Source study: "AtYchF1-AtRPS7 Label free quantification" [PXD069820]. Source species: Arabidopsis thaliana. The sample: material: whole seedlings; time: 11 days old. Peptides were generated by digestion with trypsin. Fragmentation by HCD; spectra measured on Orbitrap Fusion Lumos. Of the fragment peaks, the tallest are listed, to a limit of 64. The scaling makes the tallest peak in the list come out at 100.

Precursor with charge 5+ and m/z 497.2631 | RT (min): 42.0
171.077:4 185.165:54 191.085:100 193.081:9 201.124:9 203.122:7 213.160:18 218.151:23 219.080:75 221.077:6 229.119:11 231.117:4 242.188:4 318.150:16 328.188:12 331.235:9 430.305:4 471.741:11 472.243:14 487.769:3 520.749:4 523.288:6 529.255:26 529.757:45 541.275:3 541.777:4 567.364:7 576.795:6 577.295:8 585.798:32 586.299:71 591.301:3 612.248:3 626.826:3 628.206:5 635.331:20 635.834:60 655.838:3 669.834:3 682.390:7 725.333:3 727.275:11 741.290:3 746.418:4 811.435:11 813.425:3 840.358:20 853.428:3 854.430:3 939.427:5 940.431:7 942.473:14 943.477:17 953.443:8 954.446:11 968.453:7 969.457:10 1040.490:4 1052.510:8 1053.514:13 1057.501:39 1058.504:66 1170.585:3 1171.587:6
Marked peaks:
201.124 y2-NH3
218.151 y2
487.769 y9^2
523.288 y10^2
541.275 b9^2
541.777 b9^2+i
576.795 b10^2
577.295 b10^2+i
669.834 b11^2
746.418 y7
Proposed peptides:
* LFDERPHVSAWVADITSRPSAK (0.90)
PTMs: none; Chemical formula: C111H172N32O33; Monoisotopic mass: 2481.2765 Da; Mass error: +1.1 ppm; Backbone bonds with an ion: 7 of 21; Protein: Glutathione S-transferase F7 (GSTF7, Q9SRY5); Protein positions: 185-206; Measured neutral mass: 2481.279 Da; Residues the ladder does not order: L1-S9, D14-I15, T16-S20, A21-K22
Further peaks fit a co-eluting peptide: SMVIDMEDHVLKA (3+), giving b2 219.080, b3 318.150, y3 331.235, y4 430.305, y5 567.364, y6 682.390, y7 811.435, y8 942.473, y9 1057.501, y10 1170.585